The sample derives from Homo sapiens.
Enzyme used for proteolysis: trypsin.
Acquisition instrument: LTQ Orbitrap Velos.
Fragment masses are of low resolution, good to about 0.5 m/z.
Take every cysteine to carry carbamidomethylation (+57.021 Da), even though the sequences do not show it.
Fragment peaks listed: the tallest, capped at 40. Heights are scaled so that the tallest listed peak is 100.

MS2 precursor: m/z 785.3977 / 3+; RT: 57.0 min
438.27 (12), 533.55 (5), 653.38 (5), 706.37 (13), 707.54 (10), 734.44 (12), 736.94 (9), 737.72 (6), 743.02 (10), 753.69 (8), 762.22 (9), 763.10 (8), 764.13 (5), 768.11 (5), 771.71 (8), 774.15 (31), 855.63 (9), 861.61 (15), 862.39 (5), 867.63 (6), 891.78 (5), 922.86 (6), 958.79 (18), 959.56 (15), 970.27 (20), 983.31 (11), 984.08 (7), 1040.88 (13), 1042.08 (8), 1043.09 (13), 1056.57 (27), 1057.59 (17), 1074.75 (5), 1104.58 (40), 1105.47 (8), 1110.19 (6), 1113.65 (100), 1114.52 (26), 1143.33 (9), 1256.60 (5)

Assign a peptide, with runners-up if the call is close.
KNFATSLYSMIKGDTSGDYKK
Confidence: secure, 99%

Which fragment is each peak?
- 438.27: y3
- 706.37: y13-H2O 2+
- 762.22: b7
- 958.79: b18 2+
- 970.27: y9
- 983.31: y18 2+
- 1040.88: b19 2+
- 1056.57: y19 2+
- 1104.58: b20 2+
- 1113.65: y20 2+
- 1143.33: b10
- 1256.60: b11